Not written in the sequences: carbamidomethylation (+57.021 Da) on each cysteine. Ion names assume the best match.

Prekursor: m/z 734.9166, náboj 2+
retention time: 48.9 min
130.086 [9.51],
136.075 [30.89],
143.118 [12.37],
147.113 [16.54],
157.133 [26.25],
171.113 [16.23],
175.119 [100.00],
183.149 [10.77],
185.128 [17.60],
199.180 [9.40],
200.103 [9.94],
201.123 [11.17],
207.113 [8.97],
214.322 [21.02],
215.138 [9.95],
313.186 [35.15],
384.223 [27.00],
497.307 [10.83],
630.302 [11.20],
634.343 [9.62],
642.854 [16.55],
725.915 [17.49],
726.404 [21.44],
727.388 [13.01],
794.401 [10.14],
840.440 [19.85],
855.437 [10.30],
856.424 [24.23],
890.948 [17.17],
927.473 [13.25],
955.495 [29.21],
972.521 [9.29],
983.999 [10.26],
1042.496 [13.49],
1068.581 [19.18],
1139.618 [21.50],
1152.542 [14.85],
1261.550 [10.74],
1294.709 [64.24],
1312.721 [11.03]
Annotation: 157.133 = a2; 175.119 = y1; 185.128 = b2; 200.103 = internal QA; 313.186 = b3; 384.223 = b4; 497.307 = b5; 634.343 = y11-NH3++; 642.854 = y11++; 725.915 = prec-H2O++; 726.404 = prec-NH3++; 727.388 = y6-NH3; 855.437 = y7-H2O; 856.424 = y7-NH3; 955.495 = y8-NH3; 972.521 = y8; 1068.581 = y9-NH3; 1139.618 = y10-NH3; 1294.709 = b12
What it could be: {"ALQALVEQGRLDR": "90%"}
Mods: none
Chemical formula: C62H109N21O20
Theoretical neutral mass: 1467.8158 Da
Mass error: +2.0 ppm
Bond coverage: 5 of 12
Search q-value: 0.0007
Residues the ladder does not order: A1-L2, V6-D12

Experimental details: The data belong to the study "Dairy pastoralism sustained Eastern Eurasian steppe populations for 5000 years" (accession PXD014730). Experimental condition: organism: Homo sapiens (ancient); material: dental calculus; extract: demineralized, SP3 protein extraction. Peptides were produced with trypsin as the protease. Tandem mass spectra were obtained on Q Exactive.